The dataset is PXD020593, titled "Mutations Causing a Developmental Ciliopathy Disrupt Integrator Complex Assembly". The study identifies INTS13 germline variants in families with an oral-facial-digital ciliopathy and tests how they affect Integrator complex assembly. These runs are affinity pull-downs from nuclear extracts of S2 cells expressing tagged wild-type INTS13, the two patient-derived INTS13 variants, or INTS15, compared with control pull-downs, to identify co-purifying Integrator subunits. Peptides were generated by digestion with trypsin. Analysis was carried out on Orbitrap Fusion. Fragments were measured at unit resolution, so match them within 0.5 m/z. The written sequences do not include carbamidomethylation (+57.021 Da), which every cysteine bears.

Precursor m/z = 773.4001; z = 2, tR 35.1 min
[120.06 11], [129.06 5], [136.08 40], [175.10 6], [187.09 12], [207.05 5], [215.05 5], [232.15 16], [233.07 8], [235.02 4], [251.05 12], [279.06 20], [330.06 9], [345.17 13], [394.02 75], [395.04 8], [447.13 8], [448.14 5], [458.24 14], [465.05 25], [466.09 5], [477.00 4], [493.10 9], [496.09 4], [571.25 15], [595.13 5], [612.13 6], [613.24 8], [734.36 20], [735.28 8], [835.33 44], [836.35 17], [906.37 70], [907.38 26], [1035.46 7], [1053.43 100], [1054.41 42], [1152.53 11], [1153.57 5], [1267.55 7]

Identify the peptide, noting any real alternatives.
YDDVFATYLLLGR [confident]

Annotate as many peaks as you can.
120.06,immonium F
175.10,y1
215.05,y2-NH3
232.15,y2
251.05,a2
279.06,b2
345.17,y3
394.02,b3
395.04,b3 isotope
458.24,y4
465.05,a4
493.10,b4
571.25,y5
612.13,a5
734.36,y6
735.28,y6 isotope
835.33,y7
836.35,y7 isotope
906.37,y8
907.38,y8 isotope
1035.46,y9-H2O
1053.43,y9
1054.41,y9 isotope
1152.53,y10
1153.57,y10 isotope
1267.55,y11

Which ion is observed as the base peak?
The signal at m/z 1053.43 is annotated y9: the last 9 residues (FATYLLLGR), charge 1+.

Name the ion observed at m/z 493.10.
Ion: b4. m/z: 493.10. Corresponds to the first 4 residues (YDDV), charge 1+.

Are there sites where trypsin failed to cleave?
No site was missed.

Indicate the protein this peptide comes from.
MAP/microtubule affinity-regulating kinase 3 (par-1, A1ZBL9, Drosophila melanogaster), residues 551 to 563.